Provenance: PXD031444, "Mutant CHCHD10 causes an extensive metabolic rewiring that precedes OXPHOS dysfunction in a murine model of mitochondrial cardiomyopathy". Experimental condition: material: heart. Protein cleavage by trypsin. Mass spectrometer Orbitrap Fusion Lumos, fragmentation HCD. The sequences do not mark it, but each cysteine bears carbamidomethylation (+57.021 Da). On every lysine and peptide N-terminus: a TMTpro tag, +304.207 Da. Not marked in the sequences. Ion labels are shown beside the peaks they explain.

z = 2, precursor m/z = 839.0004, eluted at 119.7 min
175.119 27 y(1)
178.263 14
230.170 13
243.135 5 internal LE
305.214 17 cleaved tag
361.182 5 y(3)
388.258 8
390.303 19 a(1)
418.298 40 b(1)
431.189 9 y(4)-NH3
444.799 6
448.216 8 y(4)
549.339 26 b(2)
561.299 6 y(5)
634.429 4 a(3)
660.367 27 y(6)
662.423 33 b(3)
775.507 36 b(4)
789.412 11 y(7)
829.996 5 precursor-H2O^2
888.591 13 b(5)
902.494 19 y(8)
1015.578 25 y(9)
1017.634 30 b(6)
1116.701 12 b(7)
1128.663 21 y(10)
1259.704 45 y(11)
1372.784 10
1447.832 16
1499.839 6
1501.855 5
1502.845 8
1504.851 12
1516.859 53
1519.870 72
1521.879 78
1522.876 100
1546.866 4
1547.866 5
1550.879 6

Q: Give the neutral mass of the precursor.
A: 1675.986 Da, which is the difference m/z − 1.00728 multiplied by 2.

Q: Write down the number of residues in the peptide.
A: Length: 12 residues.

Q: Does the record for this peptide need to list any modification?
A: No modifications to list.

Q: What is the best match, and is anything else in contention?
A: LMLLLEVISGER - 99%

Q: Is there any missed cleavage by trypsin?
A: No site was missed.

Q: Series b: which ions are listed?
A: b1, b2, b3, b4, b5, b6 and b7.